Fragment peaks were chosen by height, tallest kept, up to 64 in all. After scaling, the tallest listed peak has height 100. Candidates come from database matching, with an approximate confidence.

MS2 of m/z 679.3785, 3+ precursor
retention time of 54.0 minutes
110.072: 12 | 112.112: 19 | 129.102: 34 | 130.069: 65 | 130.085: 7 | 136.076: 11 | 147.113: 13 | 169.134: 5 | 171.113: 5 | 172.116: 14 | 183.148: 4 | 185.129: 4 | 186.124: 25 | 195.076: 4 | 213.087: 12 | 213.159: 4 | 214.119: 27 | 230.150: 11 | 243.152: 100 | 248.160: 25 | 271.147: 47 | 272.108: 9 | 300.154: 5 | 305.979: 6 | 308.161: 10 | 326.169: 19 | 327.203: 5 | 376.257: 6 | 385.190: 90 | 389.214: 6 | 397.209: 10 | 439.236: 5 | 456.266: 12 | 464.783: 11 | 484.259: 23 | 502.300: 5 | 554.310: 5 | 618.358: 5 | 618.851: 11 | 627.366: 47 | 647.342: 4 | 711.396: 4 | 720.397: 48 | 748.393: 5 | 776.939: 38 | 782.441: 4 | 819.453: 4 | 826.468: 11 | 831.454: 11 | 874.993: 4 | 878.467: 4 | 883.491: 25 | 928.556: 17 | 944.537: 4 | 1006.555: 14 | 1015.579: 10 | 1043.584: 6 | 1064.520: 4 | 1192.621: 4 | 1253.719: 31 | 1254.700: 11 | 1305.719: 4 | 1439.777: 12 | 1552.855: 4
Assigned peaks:
147.113	y1
248.160	y2
376.257	y3
928.556	y8
464.783	y8 2+
1043.584	y9
1253.719	y11
627.366	y11 2+
1439.777	y13
720.397	y13 2+
1552.855	y14
776.939	y14 2+
826.468	y15 2+
883.491	y16 2+
271.147	b2
385.190	b3
484.259	b4
129.102	y1-H2O
130.085	y1-NH3
230.150	y2-H2O
456.266	y8-NH3 2+
618.358	y11-H2O 2+
618.851	y11-NH3 2+
711.396	y13-H2O 2+
112.112	a1
243.152	a2
171.113	internal IG
186.124	internal NV-CO
213.159	internal VI
214.119	internal NV
300.154	internal IGE
326.169	internal PID
327.203	internal NVI
397.209	internal IGEP
Call: [+26.0157]-IMNVIGEPIDERGPIKTK
Probability: 0.85
Could also be: nothing close
Calculated monoisotopic mass: 2035.1136 Da
Precursor mass error: +0.0 ppm
Explained intensity: 74%
Bonds covered: 10 of 17
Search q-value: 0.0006
Species: Homo sapiens
Measured neutral mass: 2035.114 Da
Residues whose order the peaks leave open: I1-M2, G6-E7, P8-I9, E11-I15

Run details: Organism: Homo sapiens. Recorded for this sample: run type: fraction series; material: kidney cortex biopsy, pooled; fraction: gel slice 13. Cleaved with trypsin. Spectra from Q Exactive HF.